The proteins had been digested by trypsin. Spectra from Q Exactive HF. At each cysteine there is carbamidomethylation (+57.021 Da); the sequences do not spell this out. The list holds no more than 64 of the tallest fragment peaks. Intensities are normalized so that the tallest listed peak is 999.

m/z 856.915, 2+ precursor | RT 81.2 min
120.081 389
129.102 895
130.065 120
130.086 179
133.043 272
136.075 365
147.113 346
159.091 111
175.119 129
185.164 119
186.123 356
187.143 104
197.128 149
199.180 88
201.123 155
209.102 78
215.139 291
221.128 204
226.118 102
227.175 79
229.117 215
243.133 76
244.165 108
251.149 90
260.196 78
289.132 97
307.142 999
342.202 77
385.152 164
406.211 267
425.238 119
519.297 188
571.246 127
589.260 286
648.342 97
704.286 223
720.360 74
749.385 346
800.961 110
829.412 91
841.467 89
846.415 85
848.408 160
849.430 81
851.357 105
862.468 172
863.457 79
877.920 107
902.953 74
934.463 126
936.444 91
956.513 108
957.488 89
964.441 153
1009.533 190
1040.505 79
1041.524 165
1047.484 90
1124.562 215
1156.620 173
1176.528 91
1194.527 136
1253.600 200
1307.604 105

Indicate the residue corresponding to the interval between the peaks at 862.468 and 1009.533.
Gap 147.065: phenylalanine (F), residue mass 147.068.

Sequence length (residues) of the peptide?
14 residues long.

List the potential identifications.
[Gln->pyro-Glu]-QYGKEDFITELVCK [99%]

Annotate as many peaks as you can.
120.081 is F immonium, 129.102 is y1-H2O, 130.086 is y1-NH3, 133.043 is C(cam) immonium, 136.075 is Y immonium, 147.113 is y1, 186.123 is internal GK, 187.143 is internal IT-CO, 197.128 is internal IT-H2O, 215.139 is internal IT, 243.133 is internal EL, 289.132 is y2-H2O, 307.142 is y2, 342.202 is internal ELV, 406.211 is y3, 519.297 is y4, 571.246 is b5-H2O, 589.260 is b5, 648.342 is y5, 704.286 is b6, 749.385 is y6, 851.357 is b7, 862.468 is y7, 936.444 is a8, 964.441 is b8, 1009.533 is y8, 1047.484 is b9-H2O, 1124.562 is y9, 1176.528 is b10-H2O, 1194.527 is b10, 1253.600 is y10, 1307.604 is b11

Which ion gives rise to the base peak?
The ion at m/z 307.142 is y2, corresponding to the last 2 residues (CK), charge 1+.

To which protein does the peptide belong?
T-complex protein 1 subunit theta (100116313, A0A7M7J578), residues 172 to 185.